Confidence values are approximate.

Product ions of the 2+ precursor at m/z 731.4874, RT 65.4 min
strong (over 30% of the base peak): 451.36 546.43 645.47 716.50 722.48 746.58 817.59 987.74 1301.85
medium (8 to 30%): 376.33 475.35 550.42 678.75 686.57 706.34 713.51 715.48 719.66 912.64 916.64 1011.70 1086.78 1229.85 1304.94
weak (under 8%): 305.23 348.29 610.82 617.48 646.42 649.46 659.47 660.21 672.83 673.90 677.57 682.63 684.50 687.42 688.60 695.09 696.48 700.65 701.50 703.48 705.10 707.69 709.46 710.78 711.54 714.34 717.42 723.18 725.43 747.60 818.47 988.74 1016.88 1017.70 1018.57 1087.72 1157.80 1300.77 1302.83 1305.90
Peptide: [+304.2071]-AVAVAPVVK[+304.2071]
ID confidence: 99%
Molecular formula: C56[13C]14H122N12[15N]4O16; Calculated mass: 1460.9576 Da; Precursor error: +1.8 ppm; Share of listed intensity explained: 70%; Measured neutral mass: 1460.960 Da; Stretches of unproven order: none
Labelled peaks: {"348.29": "a1", "376.33": "b1", "451.36": "y1", "475.35": "b2", "546.43": "b3", "550.42": "y2", "617.48": "a4", "645.47": "b4", "646.42": "b4 isotope", "649.46": "y3", "688.60": "a5", "716.50": "b5", "717.42": "b5 isotope", "722.48": "parent-H2O(2+)", "746.58": "y4", "747.60": "y4 isotope", "817.59": "y5", "818.47": "y5 isotope", "912.64": "b7", "916.64": "y6", "987.74": "y7", "988.74": "y7 isotope", "1011.70": "b8", "1086.78": "y8", "1087.72": "y8 isotope"}

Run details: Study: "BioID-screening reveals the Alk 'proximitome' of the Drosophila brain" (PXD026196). Derived from Drosophila melanogaster. Experimental condition: material: larval brain; extract: streptavidin pull-down of biotinylated proteins. Protease: trypsin. Instrument: Orbitrap Fusion Lumos; fragmentation: CID. Fragment tolerance: 0.5 m/z.